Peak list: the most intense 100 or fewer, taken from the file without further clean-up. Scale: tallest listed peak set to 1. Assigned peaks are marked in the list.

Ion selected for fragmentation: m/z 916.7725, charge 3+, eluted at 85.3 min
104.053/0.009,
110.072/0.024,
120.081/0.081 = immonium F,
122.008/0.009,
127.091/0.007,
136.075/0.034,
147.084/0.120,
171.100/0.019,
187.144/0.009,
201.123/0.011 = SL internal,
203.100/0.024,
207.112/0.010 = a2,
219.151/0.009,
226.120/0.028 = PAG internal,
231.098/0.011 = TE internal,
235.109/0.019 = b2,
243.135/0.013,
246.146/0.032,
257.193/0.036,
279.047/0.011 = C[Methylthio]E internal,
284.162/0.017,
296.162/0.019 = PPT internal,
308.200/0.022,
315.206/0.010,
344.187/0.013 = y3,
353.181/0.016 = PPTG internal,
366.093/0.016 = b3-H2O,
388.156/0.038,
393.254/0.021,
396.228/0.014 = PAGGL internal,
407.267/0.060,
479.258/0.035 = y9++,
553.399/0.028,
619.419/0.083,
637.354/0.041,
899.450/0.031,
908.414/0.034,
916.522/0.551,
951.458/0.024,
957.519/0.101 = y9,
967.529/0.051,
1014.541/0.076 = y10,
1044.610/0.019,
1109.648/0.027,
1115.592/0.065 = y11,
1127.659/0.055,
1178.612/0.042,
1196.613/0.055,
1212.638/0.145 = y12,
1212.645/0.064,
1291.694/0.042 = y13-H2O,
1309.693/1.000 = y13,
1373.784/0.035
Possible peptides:
- FSC[Methylthio]EPAGGLTSLTEPPTGPGFGVRPDL [fairly high]
Chemical formula: C121H186N30O39S2; Theoretical neutral mass: 2747.2935 Da; Precursor error: +0.8 ppm; Share of listed intensity explained: 51%; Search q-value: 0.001; Observed mass: 2747.296 Da

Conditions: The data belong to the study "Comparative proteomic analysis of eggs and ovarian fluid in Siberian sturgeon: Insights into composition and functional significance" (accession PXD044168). Sample: Acipenser baerii. The proteins were cleaved with trypsin. What were the spectra measured on? Orbitrap Exploris 480.